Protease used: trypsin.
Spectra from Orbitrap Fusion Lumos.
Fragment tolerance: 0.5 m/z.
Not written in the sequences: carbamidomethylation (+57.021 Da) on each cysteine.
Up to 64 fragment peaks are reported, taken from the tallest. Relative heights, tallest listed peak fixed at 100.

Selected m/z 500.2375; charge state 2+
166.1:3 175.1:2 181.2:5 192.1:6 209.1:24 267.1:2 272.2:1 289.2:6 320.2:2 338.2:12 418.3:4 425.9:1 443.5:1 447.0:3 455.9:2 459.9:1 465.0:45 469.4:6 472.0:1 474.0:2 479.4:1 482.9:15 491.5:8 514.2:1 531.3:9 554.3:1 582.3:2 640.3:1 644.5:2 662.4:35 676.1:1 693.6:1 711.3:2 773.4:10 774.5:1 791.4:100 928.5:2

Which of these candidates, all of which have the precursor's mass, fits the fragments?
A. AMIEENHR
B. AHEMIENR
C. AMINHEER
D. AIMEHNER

B
Matched ions (b and y): 4 for A, 13 for B, 3 for C and 5 for D.

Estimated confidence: near certain, 99%
Explained peaks: 175.1 (y1), 289.2 (y2), 418.3 (y3), 531.3 (y4), 662.4 (y5), 791.4 (y6), 928.5 (y7), 465.0 (y7^2+), 209.1 (b2), 338.2 (b3), 582.3 (b5), 711.3 (b6), 773.4 (y6-H2O), 455.9 (y7-H2O^2+), 192.1 (b2-NH3), 181.2 (a2), 491.5 (precursor-H2O^2+)